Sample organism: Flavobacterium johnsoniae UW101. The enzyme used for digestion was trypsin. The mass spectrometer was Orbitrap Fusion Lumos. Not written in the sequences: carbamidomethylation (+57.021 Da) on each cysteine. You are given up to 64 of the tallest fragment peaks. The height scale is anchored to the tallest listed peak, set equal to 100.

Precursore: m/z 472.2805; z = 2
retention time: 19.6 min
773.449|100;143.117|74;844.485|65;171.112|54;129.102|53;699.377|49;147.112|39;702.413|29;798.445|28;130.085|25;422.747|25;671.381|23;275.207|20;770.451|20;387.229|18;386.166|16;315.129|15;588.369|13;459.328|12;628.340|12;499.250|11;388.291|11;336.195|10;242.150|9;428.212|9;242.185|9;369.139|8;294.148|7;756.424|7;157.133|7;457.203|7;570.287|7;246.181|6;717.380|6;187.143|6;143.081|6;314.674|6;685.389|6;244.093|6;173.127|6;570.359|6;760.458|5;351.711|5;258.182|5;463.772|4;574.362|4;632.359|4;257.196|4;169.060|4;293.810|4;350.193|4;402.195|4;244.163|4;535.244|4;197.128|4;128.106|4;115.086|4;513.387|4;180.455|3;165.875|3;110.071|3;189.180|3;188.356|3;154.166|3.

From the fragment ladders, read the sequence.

The 2+ precursor at m/z 472.2805 corresponds to a neutral mass of 942.546 Da.

Stepping through the y ions from the C-terminus, beginning from water plus a proton (19.018):
y1 147.112: +128.094 = K
y2 275.207: +128.095 = K
y3 388.291: +113.084 = L/I
y4 459.328: +71.037 = A
y5 588.369: +129.041 = E
y6 702.413: +114.044 = N
y7 773.449: +71.036 = A
y8 844.485: +71.036 = A
Difference between MH+ and the last y ion: 99.07 = V

Starting from a proton (1.007), the b series reads from the N-terminus:
b2 171.112: +170.105 = a gap that could be A + V, or G + L/I
b3 242.150: +71.038 = A

matched_peptide = VAANEALKK; calculated_mass = 942.550 Da. These steps cannot tell L from I.

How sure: almost certain
Fragment annotation: 115.086 [internal AA-CO]; 129.102 [y_1-H2O]; 130.085 [y_1-NH3]; 143.081 [internal AA]; 143.117 [a_2]; 147.112 [y_1]; 171.112 [b_2]; 242.150 [b_3]; 242.185 [internal LK]; 244.093 [internal NE]; 257.196 [y_2-H2O]; 258.182 [y_2-NH3]; 275.207 [y_2]; 315.129 [internal ANE]; 351.711 [y_6++]; 386.166 [internal AANE]; 387.229 [y_7++]; 388.291 [y_3]; 422.747 [y_8++]; 428.212 [internal NEAL]; 459.328 [y_4]; 463.772 [p-NH3++]; 570.359 [y_5-H2O]; 588.369 [y_5]; 685.389 [y_6-NH3]; 702.413 [y_6]; 756.424 [y_7-NH3]; 773.449 [y_7]; 844.485 [y_8]